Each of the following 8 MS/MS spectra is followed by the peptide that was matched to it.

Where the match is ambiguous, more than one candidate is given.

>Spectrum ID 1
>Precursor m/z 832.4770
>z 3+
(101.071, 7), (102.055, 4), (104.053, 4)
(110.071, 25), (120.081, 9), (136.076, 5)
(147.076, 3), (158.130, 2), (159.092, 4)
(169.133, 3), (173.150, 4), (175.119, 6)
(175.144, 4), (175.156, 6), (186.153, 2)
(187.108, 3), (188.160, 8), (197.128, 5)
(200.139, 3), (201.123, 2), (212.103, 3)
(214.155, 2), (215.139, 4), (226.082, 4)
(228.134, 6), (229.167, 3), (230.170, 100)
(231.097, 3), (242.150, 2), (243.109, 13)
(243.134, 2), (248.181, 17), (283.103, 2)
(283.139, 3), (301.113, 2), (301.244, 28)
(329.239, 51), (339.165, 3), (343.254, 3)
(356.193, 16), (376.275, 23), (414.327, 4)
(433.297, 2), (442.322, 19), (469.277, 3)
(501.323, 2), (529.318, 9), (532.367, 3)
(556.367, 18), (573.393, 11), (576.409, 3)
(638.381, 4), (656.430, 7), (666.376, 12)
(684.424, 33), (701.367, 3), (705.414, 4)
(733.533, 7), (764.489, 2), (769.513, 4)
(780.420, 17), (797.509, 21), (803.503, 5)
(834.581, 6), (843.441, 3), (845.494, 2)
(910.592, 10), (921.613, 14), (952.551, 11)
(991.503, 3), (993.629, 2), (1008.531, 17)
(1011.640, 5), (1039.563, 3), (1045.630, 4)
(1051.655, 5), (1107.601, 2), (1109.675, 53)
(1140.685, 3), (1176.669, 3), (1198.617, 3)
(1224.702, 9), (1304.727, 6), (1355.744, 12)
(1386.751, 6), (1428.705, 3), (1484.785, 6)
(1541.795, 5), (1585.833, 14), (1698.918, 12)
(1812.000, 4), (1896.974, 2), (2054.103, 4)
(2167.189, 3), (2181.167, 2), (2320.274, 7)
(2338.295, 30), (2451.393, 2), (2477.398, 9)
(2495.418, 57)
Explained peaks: 376.275 is y1 +K[TMT6plex], 733.533 is y2 +K[TMT6plex], 834.581 is y3 +T, 921.613 is y4 +S, 1109.675 is y6 +GM, 1224.702 is y7 +D, 1355.744 is y8 +M, 1484.785 is y9 +E, 1585.833 is y10 +T, 1698.918 is y11 +L, 1812.000 is y12 +I, 2054.103 is y14 +NQ, 2167.189 is y15 +I, 329.239 is b1 +[TMT6plex]-V, 442.322 is b2 +I, 556.367 is b3 +N, 684.424 is b4 +Q, 797.509 is b5 +I, 910.592 is b6 +L, 1011.640 is b7 +T, 1140.685 is b8 +E, 1386.751 is b10 +MD, 993.629 is b7-H2O, 301.244 is a1, 414.327 is a2, 656.430 is a4, 769.513 is a5, 2495.418 is precursor, 356.193 is int(INQ), 469.277 is int(INQI), 101.071 is imm Q, 102.055 is imm E, 104.053 is imm M, 230.170 is whole tag
ID: [TMT6plex]-VINQILTEMDGMSTK[TMT6plex]K[TMT6plex]
Estimated confidence: 0.99
Calculated monoisotopic mass: 2494.4108 Da
Cleavages seen: 14 of 15
Stretches of unproven order: G11-M12

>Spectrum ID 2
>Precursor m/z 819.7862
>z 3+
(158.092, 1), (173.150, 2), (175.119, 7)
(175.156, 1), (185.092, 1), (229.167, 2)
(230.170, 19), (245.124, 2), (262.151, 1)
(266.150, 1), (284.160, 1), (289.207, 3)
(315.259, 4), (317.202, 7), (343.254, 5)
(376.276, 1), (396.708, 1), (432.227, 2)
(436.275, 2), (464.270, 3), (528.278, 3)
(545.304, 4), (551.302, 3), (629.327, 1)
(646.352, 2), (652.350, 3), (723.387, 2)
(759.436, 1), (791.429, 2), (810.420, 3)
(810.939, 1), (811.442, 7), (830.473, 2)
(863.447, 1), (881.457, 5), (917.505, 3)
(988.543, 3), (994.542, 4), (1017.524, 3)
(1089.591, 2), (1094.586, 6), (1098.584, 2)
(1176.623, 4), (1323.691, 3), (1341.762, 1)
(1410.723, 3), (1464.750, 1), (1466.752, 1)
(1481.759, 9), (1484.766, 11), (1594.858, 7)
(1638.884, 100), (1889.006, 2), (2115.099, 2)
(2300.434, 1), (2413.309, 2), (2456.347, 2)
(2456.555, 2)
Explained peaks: 376.276 is y1 +K[TMT6plex], 791.429 is y5, 1017.524 is y7 +PE, 1889.006 is y13, 2115.099 is y15 +PE, 343.254 is b1 +[TMT6plex]-I, 1341.762 is b8, 1098.584 is y8-H2O, 315.259 is a1, 230.170 is whole tag
ID: [TMT6plex]-IPEPGC[Carbamidomethyl]TK[TMT6plex]VPEPGC[Carbamidomethyl]TK[TMT6plex]
Estimated confidence: 0.90
Calculated monoisotopic mass: 2456.3376 Da
Cleavages seen: 6 of 15
Stretches of unproven order: P2-E3, P4-K8, P10-E11, P12-T15

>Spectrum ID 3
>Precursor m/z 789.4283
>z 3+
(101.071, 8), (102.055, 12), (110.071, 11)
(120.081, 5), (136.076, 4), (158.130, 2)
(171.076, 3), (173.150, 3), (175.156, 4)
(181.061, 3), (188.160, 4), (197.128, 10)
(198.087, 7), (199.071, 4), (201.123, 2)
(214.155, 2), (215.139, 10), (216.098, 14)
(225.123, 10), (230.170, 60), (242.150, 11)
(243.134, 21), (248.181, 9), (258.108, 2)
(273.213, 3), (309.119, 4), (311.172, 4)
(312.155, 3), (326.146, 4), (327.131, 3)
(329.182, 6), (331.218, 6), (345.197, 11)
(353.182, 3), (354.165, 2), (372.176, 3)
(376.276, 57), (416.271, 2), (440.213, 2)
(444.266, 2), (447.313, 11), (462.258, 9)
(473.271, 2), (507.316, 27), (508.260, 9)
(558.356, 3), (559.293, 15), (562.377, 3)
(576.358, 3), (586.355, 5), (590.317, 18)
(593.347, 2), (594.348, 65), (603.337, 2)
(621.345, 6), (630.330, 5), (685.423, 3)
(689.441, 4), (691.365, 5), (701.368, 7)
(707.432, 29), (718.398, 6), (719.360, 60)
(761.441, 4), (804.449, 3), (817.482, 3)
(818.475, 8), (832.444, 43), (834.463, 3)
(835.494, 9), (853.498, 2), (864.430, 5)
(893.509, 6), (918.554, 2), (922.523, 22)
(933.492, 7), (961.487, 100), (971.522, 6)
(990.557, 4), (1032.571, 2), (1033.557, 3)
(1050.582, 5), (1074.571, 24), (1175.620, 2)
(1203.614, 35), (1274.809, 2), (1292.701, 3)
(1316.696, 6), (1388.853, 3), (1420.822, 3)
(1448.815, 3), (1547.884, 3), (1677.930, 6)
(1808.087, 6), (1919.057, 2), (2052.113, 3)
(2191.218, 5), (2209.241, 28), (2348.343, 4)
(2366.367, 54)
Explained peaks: 376.276 is y1 +K[TMT6plex], 507.316 is y2 +M, 594.348 is y3 +S, 707.432 is y4 +L, 835.494 is y5 +Q, 922.523 is y6 +S, 1050.582 is y7 +Q, 1292.701 is y9 +EL, 331.218 is b1 +[TMT6plex]-T, 462.258 is b2 +M, 590.317 is b3 +Q, 719.360 is b4 +E, 832.444 is b5 +L, 961.487 is b6 +E, 1074.571 is b7 +I, 1203.614 is b8 +E, 1316.696 is b9 +L, 817.482 is y5-H2O, 1032.571 is y7-H2O, 1033.557 is y7-NH3, 691.365 is a4, 804.449 is a5, 933.492 is a6, 1175.620 is a8, 198.087 is int(QS-H2O), 201.123 is int(LS), 214.155 is int(LQ-CO), 215.139 is int(EL-CO), 216.098 is int(QS), 225.123 is int(EL-H2O), 242.150 is int(LQ), 243.134 is int(EL), 258.108 is int(QE), 311.172 is int(LQS-H2O), 329.182 is int(LQS), 354.165 is int(ELE-H2O), 372.176 is int(ELE), 101.071 is imm Q, 102.055 is imm E, 230.170 is whole tag
ID: [TMT6plex]-TMQELEIELQSQLSMK[TMT6plex]
Estimated confidence: 0.99
Calculated monoisotopic mass: 2365.2639 Da
Cleavages seen: 15 of 15
Stretches of unproven order: none

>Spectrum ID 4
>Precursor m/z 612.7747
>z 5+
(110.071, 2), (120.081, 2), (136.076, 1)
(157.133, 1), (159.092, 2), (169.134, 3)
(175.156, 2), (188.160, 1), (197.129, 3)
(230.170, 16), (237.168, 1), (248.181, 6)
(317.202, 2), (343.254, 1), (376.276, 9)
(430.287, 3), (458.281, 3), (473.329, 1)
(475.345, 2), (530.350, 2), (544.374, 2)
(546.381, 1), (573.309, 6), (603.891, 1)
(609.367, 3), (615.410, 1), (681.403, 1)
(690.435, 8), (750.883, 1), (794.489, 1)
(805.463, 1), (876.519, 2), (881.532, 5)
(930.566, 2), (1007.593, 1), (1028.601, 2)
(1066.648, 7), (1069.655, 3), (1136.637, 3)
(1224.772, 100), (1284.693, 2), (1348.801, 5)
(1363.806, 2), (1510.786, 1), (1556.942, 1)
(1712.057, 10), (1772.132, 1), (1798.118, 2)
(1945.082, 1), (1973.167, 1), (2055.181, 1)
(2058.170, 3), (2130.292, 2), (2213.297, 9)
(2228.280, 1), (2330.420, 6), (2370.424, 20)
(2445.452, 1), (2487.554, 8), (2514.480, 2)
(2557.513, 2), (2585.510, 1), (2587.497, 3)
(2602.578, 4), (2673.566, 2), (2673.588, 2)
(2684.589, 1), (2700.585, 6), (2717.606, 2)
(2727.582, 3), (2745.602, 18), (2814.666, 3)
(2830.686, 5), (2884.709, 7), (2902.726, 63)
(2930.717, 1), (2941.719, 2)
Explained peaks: 376.276 is y1 +K[TMT6plex], 475.345 is y2 +V, 546.381 is y3 +A, 690.435 is y5 +GS, 805.463 is y6 +D, 1348.801 is y8 +K[TMT6plex]W, 2130.292 is y13, 2487.554 is y14 +K[TMT6plex], 2602.578 is y15 +D, 2717.606 is y16 +D, 343.254 is b1 +[TMT6plex]-I, 458.281 is b2 +D, 573.309 is b3 +D, 930.566 is b4 +K[TMT6plex], 1712.057 is b9, 2370.424 is b12 +K[TMT6plex]WD, 2514.480 is b14 +GS, 2585.510 is b15 +A, 2684.589 is b16 +V, 2700.585 is y16-NH3, 430.287 is a2, 2557.513 is a15, 609.367 is precursor-NH3^5, 159.092 is imm W, 230.170 is whole tag
ID: [TMT6plex]-IDDK[TMT6plex]PVK[TMT6plex]IDK[TMT6plex]WDGSAVK[TMT6plex]
Estimated confidence: 0.99
Calculated monoisotopic mass: 3058.8405 Da
Cleavages seen: 10 of 16
Stretches of unproven order: P5-D9, K10-W11, G13-S14

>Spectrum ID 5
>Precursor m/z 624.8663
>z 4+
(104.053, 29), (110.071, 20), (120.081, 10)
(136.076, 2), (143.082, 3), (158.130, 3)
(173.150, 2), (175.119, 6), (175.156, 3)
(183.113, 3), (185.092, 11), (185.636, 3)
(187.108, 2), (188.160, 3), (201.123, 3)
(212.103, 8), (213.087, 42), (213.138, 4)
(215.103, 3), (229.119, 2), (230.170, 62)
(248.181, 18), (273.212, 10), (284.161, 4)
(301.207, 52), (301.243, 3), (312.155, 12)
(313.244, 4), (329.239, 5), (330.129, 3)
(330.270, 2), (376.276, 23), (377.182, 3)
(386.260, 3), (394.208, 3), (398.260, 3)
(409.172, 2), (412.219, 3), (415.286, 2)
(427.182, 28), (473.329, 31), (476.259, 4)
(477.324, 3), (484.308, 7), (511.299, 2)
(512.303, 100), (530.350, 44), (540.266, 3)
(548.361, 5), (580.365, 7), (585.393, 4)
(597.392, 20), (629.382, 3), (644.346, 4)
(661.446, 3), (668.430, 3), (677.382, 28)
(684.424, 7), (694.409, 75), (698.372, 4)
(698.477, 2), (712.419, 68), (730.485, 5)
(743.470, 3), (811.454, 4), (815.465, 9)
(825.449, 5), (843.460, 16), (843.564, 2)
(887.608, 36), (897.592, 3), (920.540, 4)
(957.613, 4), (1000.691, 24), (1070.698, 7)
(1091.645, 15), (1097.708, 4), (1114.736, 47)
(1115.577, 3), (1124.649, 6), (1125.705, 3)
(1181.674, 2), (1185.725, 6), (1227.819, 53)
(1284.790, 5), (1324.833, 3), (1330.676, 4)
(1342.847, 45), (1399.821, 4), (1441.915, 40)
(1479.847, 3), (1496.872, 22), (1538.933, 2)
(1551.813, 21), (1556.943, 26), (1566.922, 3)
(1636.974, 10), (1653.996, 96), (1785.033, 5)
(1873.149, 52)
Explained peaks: 376.276 is y1 +K[TMT6plex], 473.329 is y2 +P, 530.350 is y3 +G, 887.608 is y4 +K[TMT6plex], 1000.691 is y5 +L, 1114.736 is y6 +N, 1227.819 is y7 +L, 1342.847 is y8 +D, 1441.915 is y9 +V, 1556.943 is y10 +D, 1653.996 is y11 +P, 1785.033 is y12 +M, 301.207 is b1 +[TMT6plex]-A, 398.260 is b2 +P, 512.303 is b3 +N, 712.419 is b5 +IS, 843.460 is b6 +M, 1097.708 is y6-NH3, 1324.833 is y8-H2O, 1538.933 is y10-H2O, 1636.974 is y11-NH3, 694.409 is b5-H2O, 825.449 is b6-H2O, 273.212 is a1, 484.308 is a3, 684.424 is a5, 815.465 is a6, 183.113 is int(IS-H2O), 185.092 is int(PD-CO), 187.108 is int(DV-CO), 201.123 is int(IS), 212.103 is int(PN), 213.087 is int(PD), 215.103 is int(DV), 229.119 is int(DL), 312.155 is int(PDV), 330.129 is int(DVD), 412.219 is int(PNIS), 415.286 is int(K[TMT6plex]G), 427.182 is int(PDVD), 540.266 is int(PDVDL), 585.393 is int(NLK[TMT6plex]), 698.477 is int(LNLK[TMT6plex]), 104.053 is imm M, 230.170 is whole tag
ID: [TMT6plex]-APNISMPDVDLNLK[TMT6plex]GPK[TMT6plex]
Estimated confidence: 0.99
Calculated monoisotopic mass: 2495.4390 Da
Cleavages seen: 15 of 16
Stretches of unproven order: I4-S5

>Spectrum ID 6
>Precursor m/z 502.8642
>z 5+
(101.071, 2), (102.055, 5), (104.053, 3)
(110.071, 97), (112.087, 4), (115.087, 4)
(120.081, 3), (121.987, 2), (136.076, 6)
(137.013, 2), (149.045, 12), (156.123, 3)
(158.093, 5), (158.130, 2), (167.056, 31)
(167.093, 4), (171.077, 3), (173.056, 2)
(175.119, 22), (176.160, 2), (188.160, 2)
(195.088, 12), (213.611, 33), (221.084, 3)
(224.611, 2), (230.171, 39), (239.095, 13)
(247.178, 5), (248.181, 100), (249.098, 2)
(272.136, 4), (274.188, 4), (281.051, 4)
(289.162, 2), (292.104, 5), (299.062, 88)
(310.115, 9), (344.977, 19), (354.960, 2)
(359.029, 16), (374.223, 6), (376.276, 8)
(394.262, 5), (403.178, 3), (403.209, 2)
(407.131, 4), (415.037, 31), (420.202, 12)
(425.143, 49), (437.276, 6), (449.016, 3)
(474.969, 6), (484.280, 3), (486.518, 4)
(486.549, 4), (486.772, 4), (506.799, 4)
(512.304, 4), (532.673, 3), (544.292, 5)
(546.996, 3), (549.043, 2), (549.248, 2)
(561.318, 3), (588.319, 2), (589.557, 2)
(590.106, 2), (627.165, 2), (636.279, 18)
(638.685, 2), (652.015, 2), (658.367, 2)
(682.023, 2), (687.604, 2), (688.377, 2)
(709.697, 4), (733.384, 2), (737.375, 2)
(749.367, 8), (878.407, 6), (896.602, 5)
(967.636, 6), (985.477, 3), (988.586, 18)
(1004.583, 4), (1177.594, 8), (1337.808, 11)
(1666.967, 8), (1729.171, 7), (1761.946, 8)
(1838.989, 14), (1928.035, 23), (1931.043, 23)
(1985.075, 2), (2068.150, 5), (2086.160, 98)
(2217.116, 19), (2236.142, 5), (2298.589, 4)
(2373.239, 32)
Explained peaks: 175.119 is y1 +R, 289.162 is y2 +N, 420.202 is y3 +M, 549.248 is y4 +E, 636.279 is y5 +S, 749.367 is y6 +I, 878.407 is y7 +E, 1761.946 is b11, 158.093 is y1-NH3, 272.136 is y2-NH3, 403.178 is y3-NH3, 1838.989 is y13-H2O, 102.055 is imm E, 104.053 is imm M, 110.071 is imm H, 112.087 is imm R-NH3, 230.171 is whole tag
ID: [TMT6plex]-HGDDLRNTK[TMT6plex]HEISEMNR
Estimated confidence: 0.99
Calculated monoisotopic mass: 2509.2861 Da
Cleavages seen: 7 of 16
Stretches of unproven order: H1-H10

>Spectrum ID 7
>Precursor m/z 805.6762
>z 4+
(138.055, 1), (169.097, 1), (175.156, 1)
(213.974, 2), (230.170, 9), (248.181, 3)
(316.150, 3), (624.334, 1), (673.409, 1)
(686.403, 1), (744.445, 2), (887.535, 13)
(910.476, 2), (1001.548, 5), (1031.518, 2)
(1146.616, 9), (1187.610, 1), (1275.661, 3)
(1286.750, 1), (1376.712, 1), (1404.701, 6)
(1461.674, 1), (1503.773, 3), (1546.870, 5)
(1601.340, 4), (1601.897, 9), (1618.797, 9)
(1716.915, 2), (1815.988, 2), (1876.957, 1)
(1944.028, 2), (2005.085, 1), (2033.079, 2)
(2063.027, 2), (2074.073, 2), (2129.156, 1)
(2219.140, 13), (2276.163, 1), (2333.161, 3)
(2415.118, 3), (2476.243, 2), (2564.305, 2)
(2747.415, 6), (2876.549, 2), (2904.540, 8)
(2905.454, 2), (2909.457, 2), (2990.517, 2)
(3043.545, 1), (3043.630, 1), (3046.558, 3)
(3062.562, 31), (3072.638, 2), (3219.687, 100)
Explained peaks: 316.150 is y3 +PAE, 673.409 is y4 +K[TMT6plex], 744.445 is y5 +A, 1001.548 is y8 +GAE, 1187.610 is y10 +AD, 1601.897 is y12 +GK[TMT6plex], 1716.915 is y13 +D, 1815.988 is y14 +V, 2074.073 is y16 +EE, 2333.161 is y19 +GSD, 887.535 is b5, 1146.616 is b8 +GSD, 1275.661 is b9 +E, 1404.701 is b10 +E, 1503.773 is b11 +V, 1618.797 is b12 +D, 2033.079 is b14 +GK[TMT6plex], 2219.140 is b16 +AD, 2276.163 is b17 +G, 2476.243 is b19 +AE, 2904.540 is b21 +AK[TMT6plex], 3072.638 is b23 +PA, 1376.712 is a10, 2005.085 is a14, 2876.549 is a21, 3219.687 is precursor, 230.170 is whole tag
ID: [TMT6plex]-K[TMT6plex]GAGDGSDEEVDGK[TMT6plex]ADGAEAK[TMT6plex]PAE
Estimated confidence: 0.99
Calculated monoisotopic mass: 3218.6714 Da
Cleavages seen: 13 of 23
Stretches of unproven order: K1-D5, G6-D8, G13-K14, A15-D16, A18-E19, P22-A23

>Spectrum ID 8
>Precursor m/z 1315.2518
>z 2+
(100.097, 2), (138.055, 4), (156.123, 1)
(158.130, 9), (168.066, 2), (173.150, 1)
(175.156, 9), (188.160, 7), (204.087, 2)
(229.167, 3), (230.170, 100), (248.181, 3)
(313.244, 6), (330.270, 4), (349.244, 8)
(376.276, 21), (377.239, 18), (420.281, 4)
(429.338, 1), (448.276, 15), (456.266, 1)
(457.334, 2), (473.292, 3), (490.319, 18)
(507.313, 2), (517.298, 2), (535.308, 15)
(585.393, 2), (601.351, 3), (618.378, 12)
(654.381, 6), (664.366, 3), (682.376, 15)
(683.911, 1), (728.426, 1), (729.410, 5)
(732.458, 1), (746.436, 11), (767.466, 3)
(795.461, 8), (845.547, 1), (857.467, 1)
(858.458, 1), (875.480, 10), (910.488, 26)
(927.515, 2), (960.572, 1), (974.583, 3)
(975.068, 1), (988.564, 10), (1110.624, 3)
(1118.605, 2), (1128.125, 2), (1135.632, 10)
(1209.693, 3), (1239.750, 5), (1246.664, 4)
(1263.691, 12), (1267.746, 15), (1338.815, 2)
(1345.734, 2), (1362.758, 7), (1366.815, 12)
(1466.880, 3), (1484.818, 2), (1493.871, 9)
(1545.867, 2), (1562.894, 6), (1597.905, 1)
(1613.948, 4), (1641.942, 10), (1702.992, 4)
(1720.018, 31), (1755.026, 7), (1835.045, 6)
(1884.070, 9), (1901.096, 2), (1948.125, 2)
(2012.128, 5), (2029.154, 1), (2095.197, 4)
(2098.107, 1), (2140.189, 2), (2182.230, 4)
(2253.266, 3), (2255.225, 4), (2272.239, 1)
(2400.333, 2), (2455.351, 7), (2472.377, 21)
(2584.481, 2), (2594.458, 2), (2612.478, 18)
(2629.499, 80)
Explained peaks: 376.276 is y1 +K[TMT6plex], 490.319 is y2 +N, 618.378 is y3 +Q, 746.436 is y4 +Q, 875.480 is y5 +E, 988.564 is y6 +L, 1135.632 is y7 +F, 1263.691 is y8 +Q, 1362.758 is y9 +V, 1720.018 is y10 +K[TMT6plex], 1835.045 is y11 +D, 1948.125 is y12 +I, 2095.197 is y13 +F, 2182.230 is y14 +S, 2253.266 is y15 +A, 377.239 is b1 +[TMT6plex]-F, 448.276 is b2 +A, 535.308 is b3 +S, 682.376 is b4 +F, 795.461 is b5 +I, 910.488 is b6 +D, 1267.746 is b7 +K[TMT6plex], 1366.815 is b8 +V, 683.911 is b8++, 1641.942 is b10 +QF, 1755.026 is b11 +L, 1884.070 is b12 +E, 2012.128 is b13 +Q, 2140.189 is b14 +Q, 473.292 is y2-NH3, 601.351 is y3-NH3, 728.426 is y4-H2O, 729.410 is y4-NH3, 857.467 is y5-H2O, 858.458 is y5-NH3, 1118.605 is y7-NH3, 1246.664 is y8-NH3, 1345.734 is y9-NH3, 1702.992 is y10-NH3, 517.298 is b3-H2O, 664.366 is b4-H2O, 349.244 is a1, 420.281 is a2, 507.313 is a3, 654.381 is a4, 767.466 is a5, 1239.750 is a7, 1338.815 is a8, 1613.948 is a10, 2629.499 is precursor, 429.338 is int(K[TMT6plex]V-CO), 457.334 is int(K[TMT6plex]V), 585.393 is int(K[TMT6plex]VQ), 732.458 is int(K[TMT6plex]VQF), 230.170 is whole tag
ID: [TMT6plex]-FASFIDK[TMT6plex]VQFLEQQNK[TMT6plex]
Estimated confidence: 0.99
Calculated monoisotopic mass: 2628.4884 Da
Cleavages seen: 15 of 15
Stretches of unproven order: none

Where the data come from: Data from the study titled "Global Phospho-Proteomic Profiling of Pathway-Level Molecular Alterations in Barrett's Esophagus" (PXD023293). Species sampled: Homo sapiens. Enzyme used for proteolysis: trypsin. The spectra were recorded on Q Exactive HF-X. Multiply charged fragments may be listed at their singly charged m/z, since the data were charge-deconvoluted.